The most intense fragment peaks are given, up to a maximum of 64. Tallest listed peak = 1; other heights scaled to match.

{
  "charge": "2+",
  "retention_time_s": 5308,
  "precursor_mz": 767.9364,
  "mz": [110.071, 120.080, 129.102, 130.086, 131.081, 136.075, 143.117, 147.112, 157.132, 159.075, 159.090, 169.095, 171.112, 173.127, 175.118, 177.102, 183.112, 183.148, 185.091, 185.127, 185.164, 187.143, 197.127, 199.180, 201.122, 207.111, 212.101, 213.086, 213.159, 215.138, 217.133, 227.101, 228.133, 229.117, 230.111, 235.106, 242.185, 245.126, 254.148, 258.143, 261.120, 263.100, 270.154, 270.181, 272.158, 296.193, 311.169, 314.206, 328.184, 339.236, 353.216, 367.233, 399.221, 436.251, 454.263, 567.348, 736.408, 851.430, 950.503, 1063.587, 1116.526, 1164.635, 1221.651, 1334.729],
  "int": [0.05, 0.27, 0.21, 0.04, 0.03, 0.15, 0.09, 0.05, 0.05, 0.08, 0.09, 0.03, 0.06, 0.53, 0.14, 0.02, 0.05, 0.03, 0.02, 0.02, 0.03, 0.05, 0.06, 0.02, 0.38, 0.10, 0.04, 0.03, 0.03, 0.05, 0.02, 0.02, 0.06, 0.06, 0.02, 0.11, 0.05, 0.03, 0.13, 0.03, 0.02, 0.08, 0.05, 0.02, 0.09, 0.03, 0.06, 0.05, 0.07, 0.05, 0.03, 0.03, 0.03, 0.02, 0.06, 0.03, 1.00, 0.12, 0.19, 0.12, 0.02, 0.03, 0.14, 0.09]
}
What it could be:
- TVLGTIVDPFGLFR, probability 99%
PTMs: none; Share of listed intensity explained: 72%; Bonds covered: 8 of 13; From protein: ABC1 atypical kinase-like domain-containing protein (PHATRDRAFT_50052, B7GCR8); Organism: Phaeodactylum tricornutum
Labelled peaks:
120.08,Imm-F
131.08,int(GT-CO)
143.12,int(LG-CO)
159.08,int(GT)
171.11,int(LG)
173.13,a2+
175.12,y1+
183.11,b2-H2O+
185.09,int(DP-CO)
185.16,int(VL-CO)
187.14,int(TI-CO)
197.13,int(TI-H2O)
201.12,b2+
213.09,int(DP)
213.16,int(VL)
215.14,int(TI)
217.13,int(PF-CO)
245.13,int(PF)
254.15,int(LGT-H2O)
270.18,int(VLG)
272.16,int(LGT)
296.19,b3-H2O+
314.21,b3+
328.18,int(IVD)
353.22,b4-H2O+
454.26,b5-H2O+
567.35,b6-H2O+
736.41,y6+
851.43,y7+
950.50,y8+
1063.59,y9+
1164.64,y10+
1221.65,y11+
1334.73,y12+

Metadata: Sample source (organism): Phaeodactylum tricornutum. Experimental condition: material: cells. The proteins were cleaved with trypsin. Spectrometer: Q Exactive Plus.